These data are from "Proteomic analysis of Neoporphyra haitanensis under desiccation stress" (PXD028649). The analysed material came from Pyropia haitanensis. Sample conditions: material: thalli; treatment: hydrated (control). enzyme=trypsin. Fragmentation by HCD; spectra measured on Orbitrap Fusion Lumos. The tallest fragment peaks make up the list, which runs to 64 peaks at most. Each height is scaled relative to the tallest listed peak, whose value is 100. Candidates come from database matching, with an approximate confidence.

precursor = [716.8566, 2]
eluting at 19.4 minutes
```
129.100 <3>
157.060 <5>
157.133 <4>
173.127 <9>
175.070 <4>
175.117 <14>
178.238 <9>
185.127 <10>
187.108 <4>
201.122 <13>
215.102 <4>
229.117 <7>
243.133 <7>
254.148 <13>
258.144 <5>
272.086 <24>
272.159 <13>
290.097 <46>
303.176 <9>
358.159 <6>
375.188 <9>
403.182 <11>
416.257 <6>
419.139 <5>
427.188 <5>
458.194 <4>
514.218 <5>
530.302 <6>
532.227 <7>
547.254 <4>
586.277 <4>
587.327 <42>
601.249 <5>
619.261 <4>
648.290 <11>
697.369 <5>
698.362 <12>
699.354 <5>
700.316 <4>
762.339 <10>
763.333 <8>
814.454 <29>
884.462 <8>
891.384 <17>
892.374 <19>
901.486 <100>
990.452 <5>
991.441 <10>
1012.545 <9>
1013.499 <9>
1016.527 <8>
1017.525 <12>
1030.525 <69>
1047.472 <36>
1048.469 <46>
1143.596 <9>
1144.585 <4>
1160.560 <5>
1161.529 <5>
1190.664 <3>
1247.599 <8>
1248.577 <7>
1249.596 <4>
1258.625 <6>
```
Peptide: SSDLESVQGNIQR
Estimated confidence: 0.99
Molecular formula: C57H97N19O24 | Calculated monoisotopic mass: 1431.6954 Da | Backbone bonds with an ion: 10 of 12 | Measured neutral mass: 1431.699 Da | Termini: one end was not made by the enzyme
Ion assignments:
y1: 175.117
y2: 303.176
y3: 416.257
y4: 530.302
y5: 587.327
y7: 814.454
y8: 901.486
y9: 1030.525
y10: 1143.596
y11: 1258.625
b2: 175.070
b3: 290.097
b4: 403.182
b5: 532.227
b6: 619.261
y6-17: 698.362
y8-17: 884.462
y9-17: 1013.499
b2-18: 157.060
b3-18: 272.086
b5-18: 514.218
b6-18: 601.249
b7-18: 700.316
a4: 375.188
internal SV: 187.108
internal DL-28: 201.122
internal DL: 229.117
internal LE: 243.133
internal DLE: 358.159